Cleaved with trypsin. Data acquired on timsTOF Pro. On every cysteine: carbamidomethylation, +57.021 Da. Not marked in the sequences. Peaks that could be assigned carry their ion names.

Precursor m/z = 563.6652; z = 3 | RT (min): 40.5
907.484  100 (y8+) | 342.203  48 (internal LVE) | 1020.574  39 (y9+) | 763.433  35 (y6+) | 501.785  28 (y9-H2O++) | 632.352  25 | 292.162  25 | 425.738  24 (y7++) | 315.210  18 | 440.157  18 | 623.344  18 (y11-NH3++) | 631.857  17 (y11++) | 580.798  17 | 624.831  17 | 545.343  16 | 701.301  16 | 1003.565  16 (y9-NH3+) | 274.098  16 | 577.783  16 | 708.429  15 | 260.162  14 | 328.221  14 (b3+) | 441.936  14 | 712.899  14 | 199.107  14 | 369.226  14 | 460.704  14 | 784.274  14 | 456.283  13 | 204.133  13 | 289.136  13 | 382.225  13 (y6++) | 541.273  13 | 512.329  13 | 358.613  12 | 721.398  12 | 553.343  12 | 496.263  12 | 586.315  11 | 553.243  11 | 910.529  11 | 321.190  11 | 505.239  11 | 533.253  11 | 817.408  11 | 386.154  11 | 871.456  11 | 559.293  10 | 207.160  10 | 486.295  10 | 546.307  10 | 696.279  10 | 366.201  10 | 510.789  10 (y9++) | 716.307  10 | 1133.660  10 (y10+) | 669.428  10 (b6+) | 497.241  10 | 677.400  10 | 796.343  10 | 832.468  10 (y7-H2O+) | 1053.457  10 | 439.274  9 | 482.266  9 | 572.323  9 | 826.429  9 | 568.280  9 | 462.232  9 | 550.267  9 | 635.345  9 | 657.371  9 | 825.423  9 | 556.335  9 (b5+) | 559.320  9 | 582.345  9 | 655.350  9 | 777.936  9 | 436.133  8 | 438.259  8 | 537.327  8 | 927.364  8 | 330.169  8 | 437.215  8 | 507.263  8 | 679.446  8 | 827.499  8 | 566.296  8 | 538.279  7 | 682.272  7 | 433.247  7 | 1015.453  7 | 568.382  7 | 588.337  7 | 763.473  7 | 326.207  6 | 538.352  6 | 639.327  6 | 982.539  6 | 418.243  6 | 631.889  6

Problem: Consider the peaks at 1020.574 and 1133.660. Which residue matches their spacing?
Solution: Difference 113.086, in line with leucine or isoleucine (L/I) (residue mass 113.084).

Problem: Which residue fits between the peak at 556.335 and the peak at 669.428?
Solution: The distance between the peaks is 113.093, which fits the residue mass of leucine or isoleucine (L/I), 113.084.

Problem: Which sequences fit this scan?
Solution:
1) TLLVEIIGSPEVYKK (0.99)